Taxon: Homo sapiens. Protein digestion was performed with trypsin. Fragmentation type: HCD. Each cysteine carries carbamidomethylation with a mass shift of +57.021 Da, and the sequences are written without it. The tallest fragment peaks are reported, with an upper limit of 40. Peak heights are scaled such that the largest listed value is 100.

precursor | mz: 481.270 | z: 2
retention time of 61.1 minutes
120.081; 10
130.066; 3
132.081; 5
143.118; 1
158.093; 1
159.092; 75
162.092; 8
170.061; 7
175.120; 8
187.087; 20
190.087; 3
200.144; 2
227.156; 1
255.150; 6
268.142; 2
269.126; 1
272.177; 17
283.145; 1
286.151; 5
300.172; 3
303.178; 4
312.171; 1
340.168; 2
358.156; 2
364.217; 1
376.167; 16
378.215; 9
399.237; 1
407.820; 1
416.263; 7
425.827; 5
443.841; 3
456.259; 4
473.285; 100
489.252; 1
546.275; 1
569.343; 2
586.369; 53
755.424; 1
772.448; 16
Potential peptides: {"(ac)-FWIGLQR": "99%"}
PTMs: acetylation on the N-terminus; Theoretical neutral mass: 960.5181 Da; Intensity explained: 85%; Backbone bonds with an ion: 6 of 6; From protein: Complement component C1q receptor (CD93, Q9NPY3); Protein positions: 93-99; Measured neutral mass: 960.525 Da; Residues whose order the peaks leave open: none
Peak assignments: immonium F = 120.081 | y1-NH3 = 158.093 | immonium W = 159.092 | a1 = 162.092 | y1 = 175.120 | b1 = 190.087 | internal-WI-CO = 272.177 | y2-NH3 = 286.151 | internal-WI = 300.172 | y2 = 303.178 | b2-H2O = 358.156 | b2 = 376.167 | y6-NH3^2+ = 378.215 | y3-NH3 = 399.237 | y3 = 416.263 | y4-NH3 = 456.259 | y4 = 473.285 | b3 = 489.252 | b4 = 546.275 | y5-NH3 = 569.343 | y5 = 586.369 | y6-NH3 = 755.424 | y6 = 772.448